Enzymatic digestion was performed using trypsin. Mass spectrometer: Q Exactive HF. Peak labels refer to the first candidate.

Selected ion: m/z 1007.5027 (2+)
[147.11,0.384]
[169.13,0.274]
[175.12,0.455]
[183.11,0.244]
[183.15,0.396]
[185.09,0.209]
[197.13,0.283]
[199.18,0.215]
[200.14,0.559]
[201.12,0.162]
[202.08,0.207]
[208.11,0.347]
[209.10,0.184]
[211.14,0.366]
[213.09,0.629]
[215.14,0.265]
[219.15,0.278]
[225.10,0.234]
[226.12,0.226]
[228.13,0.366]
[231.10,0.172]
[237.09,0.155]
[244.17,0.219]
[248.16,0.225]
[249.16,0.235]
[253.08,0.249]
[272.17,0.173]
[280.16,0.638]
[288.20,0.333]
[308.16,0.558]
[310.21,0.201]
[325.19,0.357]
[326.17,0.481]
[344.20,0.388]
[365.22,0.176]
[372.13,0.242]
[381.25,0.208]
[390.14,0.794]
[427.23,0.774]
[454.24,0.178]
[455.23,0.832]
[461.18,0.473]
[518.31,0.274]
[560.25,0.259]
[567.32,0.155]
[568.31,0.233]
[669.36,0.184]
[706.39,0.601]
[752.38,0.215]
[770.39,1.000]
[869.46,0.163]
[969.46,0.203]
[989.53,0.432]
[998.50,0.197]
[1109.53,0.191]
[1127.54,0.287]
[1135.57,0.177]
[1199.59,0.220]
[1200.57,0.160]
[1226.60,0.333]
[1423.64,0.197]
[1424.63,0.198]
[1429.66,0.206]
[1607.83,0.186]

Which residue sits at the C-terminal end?
M (methionine).

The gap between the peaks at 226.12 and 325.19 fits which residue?
The two peaks differ by 99.07; this matches valine (V), residue mass 99.07.

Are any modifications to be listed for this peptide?
Reportable modification: yes; oxidation on M19.

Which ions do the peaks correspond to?
b2-H2O (208.11), b2 (226.12), y2 (253.08), b3-NH3 (308.16), int VPL (310.21), b3 (325.19), int PVF (344.20), y3-H2O (372.13), int PLVA (381.25), y3 (390.14), b4-H2O (454.24), b4-NH3 (455.23), y4 (461.18), y5 (560.25), b5-H2O (567.32), b5-NH3 (568.31), b6-NH3 (669.36), y7-CH4SO (706.39), y7-H2O (752.38), y7 (770.39), y8 (869.46), b9-H2O (969.46), p-H2O²⁺ (998.50), b11-H2O (1127.54), y12-CH4SO (1135.57), y12 (1199.59), b12-H2O (1226.60), y14 (1429.66), b16-NH3 (1607.83)

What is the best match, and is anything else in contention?
QPVFLTEGDGTVPLVAHSM[Oxidation]
Probability: 95%
Also possible: QPVFLTEGDGTVPLVAH[Oxidation]SM, 5%

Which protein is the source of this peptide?
Phospholipid:diacylglycerol acyltransferase (LRO1, P40345), residues 559 to 577.

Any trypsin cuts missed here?
No site was missed.

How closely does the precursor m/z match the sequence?
Calculated m/z 1007.5011 implies an error of +1.5 ppm.